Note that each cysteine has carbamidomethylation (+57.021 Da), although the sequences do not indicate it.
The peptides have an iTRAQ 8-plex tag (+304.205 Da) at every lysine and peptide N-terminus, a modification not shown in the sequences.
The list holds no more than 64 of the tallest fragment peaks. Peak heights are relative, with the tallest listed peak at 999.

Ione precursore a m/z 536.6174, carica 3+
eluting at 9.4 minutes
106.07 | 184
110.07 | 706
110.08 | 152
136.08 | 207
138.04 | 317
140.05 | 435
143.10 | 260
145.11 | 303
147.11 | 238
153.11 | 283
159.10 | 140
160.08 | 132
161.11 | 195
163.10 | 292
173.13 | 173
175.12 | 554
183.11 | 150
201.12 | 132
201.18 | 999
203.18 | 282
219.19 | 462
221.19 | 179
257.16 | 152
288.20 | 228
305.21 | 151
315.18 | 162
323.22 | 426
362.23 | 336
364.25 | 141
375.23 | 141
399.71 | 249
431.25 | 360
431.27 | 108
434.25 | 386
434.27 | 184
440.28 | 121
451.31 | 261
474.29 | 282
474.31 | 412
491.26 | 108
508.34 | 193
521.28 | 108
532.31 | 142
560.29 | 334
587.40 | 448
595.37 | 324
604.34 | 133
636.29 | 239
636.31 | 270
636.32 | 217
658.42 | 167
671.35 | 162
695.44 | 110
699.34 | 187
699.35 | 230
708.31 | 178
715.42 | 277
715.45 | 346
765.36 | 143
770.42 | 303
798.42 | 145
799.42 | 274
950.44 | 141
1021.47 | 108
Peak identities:
175.12 y1
587.40 y5
474.31 y4
434.25 b1
715.45 y7
636.32 b3
658.42 y6
257.16 y2-NH3
305.21 cleaved tag
765.36 b4
375.23 y3
950.44 b6
521.28 b2
1021.47 b7
Plausible peptides:
  ESDEQGAIVTVR (99%)
Modifications: only the fixed ones; Precursor error: -10.3 ppm; Matched intensity: 21%

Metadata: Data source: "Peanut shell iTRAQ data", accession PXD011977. The sample analysed here came from Arachis hypogaea. The sample: run type: fraction series; material: shell; extract: high-pH reversed-phase peptide fraction; itraq channels: mixed treatment conditions. Digested with trypsin. The instrument in this experiment was TripleTOF 5600.